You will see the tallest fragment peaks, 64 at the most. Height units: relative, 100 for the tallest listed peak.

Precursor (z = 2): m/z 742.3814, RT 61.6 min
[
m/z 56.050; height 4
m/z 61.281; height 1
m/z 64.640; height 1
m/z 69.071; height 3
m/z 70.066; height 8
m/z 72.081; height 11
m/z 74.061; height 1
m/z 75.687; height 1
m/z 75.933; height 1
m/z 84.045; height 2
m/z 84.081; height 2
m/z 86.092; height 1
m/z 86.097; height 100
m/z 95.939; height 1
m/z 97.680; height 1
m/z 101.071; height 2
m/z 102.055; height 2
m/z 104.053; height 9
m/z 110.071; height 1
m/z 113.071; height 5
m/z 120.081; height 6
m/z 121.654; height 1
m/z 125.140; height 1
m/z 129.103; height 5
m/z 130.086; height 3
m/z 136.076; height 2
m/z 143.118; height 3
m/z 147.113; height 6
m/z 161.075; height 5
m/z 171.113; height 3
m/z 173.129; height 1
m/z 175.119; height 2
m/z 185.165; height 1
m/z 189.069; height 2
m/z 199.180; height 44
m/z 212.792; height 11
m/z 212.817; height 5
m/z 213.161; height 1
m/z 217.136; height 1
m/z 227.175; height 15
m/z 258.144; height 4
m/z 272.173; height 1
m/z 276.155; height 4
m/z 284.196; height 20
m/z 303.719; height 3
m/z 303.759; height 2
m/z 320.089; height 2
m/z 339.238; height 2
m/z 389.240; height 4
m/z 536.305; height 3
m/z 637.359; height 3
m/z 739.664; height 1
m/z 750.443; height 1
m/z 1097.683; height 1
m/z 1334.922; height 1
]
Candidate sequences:
  ILGMGDM(ox)LTFIEK 70%
  ILGM(ox)GDMLTFIEK 30%
Protein's organism: Fructobacillus tropaeoli
Peaks accounted for (first sequence): 74.061 = imm. T, 84.045 = imm. E-H2O, 84.081 = imm. K-NH3, 86.097 = imm. L/I, 102.055 = imm. E, 104.053 = imm. M, 120.081 = imm. F, 129.103 = y1-H2O, 130.086 = y1-NH3, 143.118 = int LG-CO, 147.113 = y1, 161.075 = int GM-CO, 171.113 = int LG, 189.069 = int GM, 199.180 = a2, 227.175 = b2, 258.144 = y2-H2O, 276.155 = y2, 284.196 = b3, 320.089 = int GDM(ox), 389.240 = y3, 536.305 = y4, 637.359 = y5, 750.443 = y6

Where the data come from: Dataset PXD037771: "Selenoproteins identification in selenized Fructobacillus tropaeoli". The sample was obtained from Fructobacillus tropaeoli. The digestion used trypsin. The mass spectrometer used was Q Exactive HF, with HCD as the fragmentation method.